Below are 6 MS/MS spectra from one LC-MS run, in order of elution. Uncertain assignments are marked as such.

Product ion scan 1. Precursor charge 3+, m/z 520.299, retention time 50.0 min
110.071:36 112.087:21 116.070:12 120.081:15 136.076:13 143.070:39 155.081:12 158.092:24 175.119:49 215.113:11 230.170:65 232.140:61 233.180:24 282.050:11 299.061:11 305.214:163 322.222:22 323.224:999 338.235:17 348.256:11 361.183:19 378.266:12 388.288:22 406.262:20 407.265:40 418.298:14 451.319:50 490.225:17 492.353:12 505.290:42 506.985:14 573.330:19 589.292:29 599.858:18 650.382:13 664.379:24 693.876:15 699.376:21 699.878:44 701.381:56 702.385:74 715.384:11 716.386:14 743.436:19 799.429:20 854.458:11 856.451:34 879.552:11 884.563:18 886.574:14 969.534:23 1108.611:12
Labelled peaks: 112.087: imm(R-NH3); 158.092: y1-NH3; 175.119: y1; 215.113: y2-NH3; 232.140: y2; 305.214: intact tag; 361.183: y3; 406.262: a1; 490.225: y4; 573.330: b2-NH3; 589.292: y5; 599.858: b8++; 664.379: b9++; 743.436: b4-NH3; 799.429: y7; 856.451: y8; 969.534: y9; 1108.611: y10-NH3
ID: [+304.2071]-ERLGPLVEQ[+0.9840]GR (0.99)
PTMs: a TMTpro tag on the N-terminus and deamidation on Q9
Calculated mass: 1557.8799 Da
Share of listed intensity explained: 25%
Cleavages seen: 8 of 10
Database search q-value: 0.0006
Protein match: Apolipoprotein E (APOE, P02649)
Protein positions: 197-207
Measured neutral mass: 1557.875 Da

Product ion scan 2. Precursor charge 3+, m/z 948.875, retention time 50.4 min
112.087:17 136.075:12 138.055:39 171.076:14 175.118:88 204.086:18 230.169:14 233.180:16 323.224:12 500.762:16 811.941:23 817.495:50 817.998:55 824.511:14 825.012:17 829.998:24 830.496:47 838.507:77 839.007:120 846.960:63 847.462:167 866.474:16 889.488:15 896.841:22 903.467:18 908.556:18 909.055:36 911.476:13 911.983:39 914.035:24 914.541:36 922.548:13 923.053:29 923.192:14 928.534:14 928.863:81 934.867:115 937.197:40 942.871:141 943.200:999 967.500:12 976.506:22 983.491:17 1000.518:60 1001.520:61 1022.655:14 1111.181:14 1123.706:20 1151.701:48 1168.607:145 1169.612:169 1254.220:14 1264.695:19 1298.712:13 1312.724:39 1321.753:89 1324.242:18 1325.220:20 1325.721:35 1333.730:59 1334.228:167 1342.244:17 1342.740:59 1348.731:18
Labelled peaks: 112.087: imm(R-NH3); 136.075: imm(Y); 175.118: y1; 500.762: y10++; 829.998: b9-NH3++; 830.496: b9-NH3++ isotope; 838.507: b9++; 839.007: b9++ isotope; 846.960: y17++; 847.462: y17++ isotope; 903.467: y9; 911.476: y18++; 911.983: y18++ isotope; 914.035: b11-NH3++; 914.541: b11-NH3++ isotope; 922.548: b11++; 923.053: b11++ isotope; 942.871: p-NH3+++; 943.200: p-NH3+++ isotope; 983.491: y10-NH3; 1000.518: y10; 1001.520: y10 isotope; 1022.655: b3; 1123.706: a4; 1151.701: b4; 1168.607: y12; 1169.612: y12 isotope
ID: [+304.2071]-K[+304.2071]REEAPSLRPAPPPISGGGYR selected as M+1 (0.90)
PTMs: a TMTpro tag on the N-terminus and a TMTpro tag on K1
Calculated mass: 2842.6063 Da
Share of listed intensity explained: 66%
Cleavages seen: 6 of 20
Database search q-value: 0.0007
Protein match: Fibrinogen beta chain (FGB, P02675)
Protein positions: 52-72
Measured neutral mass: 2843.603 Da (M+1 peak)

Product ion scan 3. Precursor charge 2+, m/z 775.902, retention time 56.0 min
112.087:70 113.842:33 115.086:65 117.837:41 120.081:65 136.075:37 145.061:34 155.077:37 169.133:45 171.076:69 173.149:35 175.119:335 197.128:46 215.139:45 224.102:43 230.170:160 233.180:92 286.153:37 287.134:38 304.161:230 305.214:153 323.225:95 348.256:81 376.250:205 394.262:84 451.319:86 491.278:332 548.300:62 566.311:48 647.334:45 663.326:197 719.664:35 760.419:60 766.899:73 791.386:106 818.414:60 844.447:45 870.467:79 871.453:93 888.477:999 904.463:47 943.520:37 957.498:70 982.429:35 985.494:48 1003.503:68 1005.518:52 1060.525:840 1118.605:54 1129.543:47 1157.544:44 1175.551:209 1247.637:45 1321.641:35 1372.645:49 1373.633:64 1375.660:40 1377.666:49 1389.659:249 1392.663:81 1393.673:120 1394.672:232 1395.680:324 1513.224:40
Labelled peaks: 112.087: imm(R-NH3); 175.119: y1; 197.128: int. LT-H2O; 215.139: int. LT; 286.153: y2-H2O; 287.134: y2-NH3; 304.161: y2; 305.214: intact tag; 348.256: a1; 376.250: b1; 491.278: b2; 548.300: b3; 647.334: y5; 663.326: b4; 760.419: y6; 766.899: p-H2O++; 791.386: b5; 870.467: y7-H2O; 871.453: y7-NH3; 888.477: y7; 904.463: b6; 985.494: y8-H2O; 1003.503: y8; 1005.518: b7; 1060.525: y9; 1118.605: b8; 1157.544: y10-H2O; 1175.551: y10; 1247.637: b9
ID: [+304.2071]-ADGN[+0.9840]QLTLEER (0.99)
PTMs: a TMTpro tag on the N-terminus and deamidation on N4
Calculated mass: 1549.7909 Da
Share of listed intensity explained: 64%
Cleavages seen: 10 of 10
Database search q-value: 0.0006
Protein match: CD109 antigen (CD109, Q6YHK3)
Protein positions: 375-385
Measured neutral mass: 1549.789 Da

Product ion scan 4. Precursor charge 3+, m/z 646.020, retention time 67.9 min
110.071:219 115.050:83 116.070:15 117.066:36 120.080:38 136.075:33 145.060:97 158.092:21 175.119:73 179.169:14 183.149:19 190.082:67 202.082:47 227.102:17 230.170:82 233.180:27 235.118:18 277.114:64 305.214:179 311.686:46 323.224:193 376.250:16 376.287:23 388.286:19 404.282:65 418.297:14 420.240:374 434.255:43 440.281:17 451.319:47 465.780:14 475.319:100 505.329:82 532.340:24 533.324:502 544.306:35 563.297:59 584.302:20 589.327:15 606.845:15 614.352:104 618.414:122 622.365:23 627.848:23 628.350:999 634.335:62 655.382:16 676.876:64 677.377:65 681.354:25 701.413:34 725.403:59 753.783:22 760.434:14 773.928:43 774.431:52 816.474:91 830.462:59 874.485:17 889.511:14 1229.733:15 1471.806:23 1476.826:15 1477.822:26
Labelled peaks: 115.050: y2-H2O; 190.082: y3; 202.082: int. SGG; 277.114: y4; 305.214: intact tag; 434.255: b1; 544.306: b7++; 563.297: b2; 584.302: y7; 622.365: int. PSLRPA; 628.350: b9++; 634.335: b3; 676.876: b10++; 677.377: b10++ isotope; 681.354: y8; 725.403: b11++; 773.928: b12++; 774.431: b12++ isotope
ID: [+304.2071]-EEAPSLRPAPPPISGGG (0.99)
PTMs: a TMTpro tag on the N-terminus
Calculated mass: 1935.0386 Da
Share of listed intensity explained: 41%
Cleavages seen: 10 of 16
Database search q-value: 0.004
Protein match: Fibrinogen beta chain (FGB, P02675)
Protein positions: 54-70
Measured neutral mass: 1935.038 Da

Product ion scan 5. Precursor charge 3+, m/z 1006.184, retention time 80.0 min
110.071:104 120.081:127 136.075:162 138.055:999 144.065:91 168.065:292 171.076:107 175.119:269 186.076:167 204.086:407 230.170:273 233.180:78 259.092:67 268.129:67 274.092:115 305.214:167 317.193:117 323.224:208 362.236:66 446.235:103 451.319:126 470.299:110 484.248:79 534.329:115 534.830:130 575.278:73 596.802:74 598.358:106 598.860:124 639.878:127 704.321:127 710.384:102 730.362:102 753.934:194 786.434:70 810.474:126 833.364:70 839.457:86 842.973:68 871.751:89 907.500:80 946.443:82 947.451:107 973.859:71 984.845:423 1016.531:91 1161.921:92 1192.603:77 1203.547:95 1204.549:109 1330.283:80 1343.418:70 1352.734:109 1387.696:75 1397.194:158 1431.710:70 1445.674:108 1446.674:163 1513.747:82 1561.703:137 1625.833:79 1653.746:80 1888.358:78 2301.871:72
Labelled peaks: 175.119: y1; 305.214: intact tag; 317.193: y3; 446.235: y4; 470.299: b3++; 534.329: b4++; 534.830: b4++ isotope; 575.278: y5; 598.358: b5++; 598.860: b5++ isotope; 704.321: y6; 833.364: y7; 946.443: y8; 947.451: y8 isotope; 1203.547: y10; 1204.549: y10 isotope; 1445.674: y12; 1446.674: y12 isotope
ID: [+304.2071]-K[+304.2071]MAQQM[+15.9949]LDLEEQLEEEEAAR selected as M+1 (0.75) / [+304.2071]-K[+304.2071]MAQQ[+0.9840]M[+15.9949]LDLEEQLEEEEAAR (0.15) / [+304.2071]-K[+304.2071]MAQ[+0.9840]QM[+15.9949]LDLEEQLEEEEAAR (0.05)
Deamidation and a 13C precursor both add about 1 Da.
Protein match: Myosin-11 (MYH11, P35749)
Protein positions: 947-966
Measured neutral mass: 3015.530 Da (M+1 peak)

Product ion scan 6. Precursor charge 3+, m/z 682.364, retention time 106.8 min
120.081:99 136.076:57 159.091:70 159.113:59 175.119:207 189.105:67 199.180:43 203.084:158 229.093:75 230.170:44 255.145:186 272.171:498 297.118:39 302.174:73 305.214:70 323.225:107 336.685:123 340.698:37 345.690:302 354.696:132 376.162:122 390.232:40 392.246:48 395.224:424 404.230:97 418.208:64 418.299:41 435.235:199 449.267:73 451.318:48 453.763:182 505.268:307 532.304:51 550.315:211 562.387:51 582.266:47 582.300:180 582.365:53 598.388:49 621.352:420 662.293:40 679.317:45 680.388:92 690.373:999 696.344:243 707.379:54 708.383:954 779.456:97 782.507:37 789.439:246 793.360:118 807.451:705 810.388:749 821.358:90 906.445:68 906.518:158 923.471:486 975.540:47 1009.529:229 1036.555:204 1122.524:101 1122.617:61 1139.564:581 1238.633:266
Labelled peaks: 120.081: imm(F); 136.076: imm(Y); 175.119: y1; 203.084: int. VC; 229.093: int. NN; 255.145: y2-NH3; 272.171: y2; 305.214: intact tag; 376.162: int. NNF; 392.246: b1; 418.208: y3-NH3; 435.235: y3; 449.267: b2; 532.304: b3-H2O; 550.315: b3; 582.300: y4; 621.352: b4; 679.317: y5-NH3; 680.388: a5; 690.373: b5-H2O; 696.344: y5; 708.383: b5; 779.456: a6; 789.439: b6-H2O; 793.360: y6-NH3; 807.451: b6; 810.388: y6; 906.445: y7-NH3; 906.518: b7; 923.471: y7; 1009.529: b8; 1036.555: y8; 1122.617: b9; 1139.564: y9; 1238.633: y10
ID: [+304.2071]-SGTASVVCLLNNFYPR (0.99)
PTMs: a TMTpro tag on the N-terminus
Calculated mass: 2044.0736 Da
Share of listed intensity explained: 76%
Cleavages seen: 15 of 15
Measured neutral mass: 2044.070 Da

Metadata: Sample species: Homo sapiens. Digestion: trypsin. Instrument: Orbitrap Exploris 480, HCD.